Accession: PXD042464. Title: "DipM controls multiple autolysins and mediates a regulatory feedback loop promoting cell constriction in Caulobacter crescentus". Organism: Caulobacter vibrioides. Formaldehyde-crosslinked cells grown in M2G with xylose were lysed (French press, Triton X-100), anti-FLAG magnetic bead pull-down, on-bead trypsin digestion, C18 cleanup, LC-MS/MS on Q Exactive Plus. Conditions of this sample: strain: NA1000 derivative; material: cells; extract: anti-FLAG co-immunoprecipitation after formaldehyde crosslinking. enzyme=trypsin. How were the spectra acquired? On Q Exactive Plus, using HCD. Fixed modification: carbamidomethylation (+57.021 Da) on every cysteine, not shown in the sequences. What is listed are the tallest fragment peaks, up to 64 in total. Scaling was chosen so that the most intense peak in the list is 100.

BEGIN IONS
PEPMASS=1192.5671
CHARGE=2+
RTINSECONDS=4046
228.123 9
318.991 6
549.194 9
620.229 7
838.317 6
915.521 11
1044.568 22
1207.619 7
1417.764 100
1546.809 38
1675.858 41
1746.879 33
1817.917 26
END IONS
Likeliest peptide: SSDGGYAAEEPLYEAEASLGVLR (0.90)
Mods: none
Elemental formula: C103H158N26O39
Monoisotopic mass: 2383.1179 Da
Mass error: +0.7 ppm
Protein: NAD-specific glutamate dehydrogenase GdhZ (gdhZ, A0A0H3C571)
Residues: 221-243
Taxon: Caulobacter vibrioides
Matched peaks: 915.521 = y9+, 1044.568 = y10+, 1207.619 = y11+, 1417.764 = y13+, 1546.809 = y14+, 1675.858 = y15+, 1746.879 = y16+, 1817.917 = y17+, 838.317 = b9+, 549.194 = b6-H2O+, 620.229 = b7-H2O+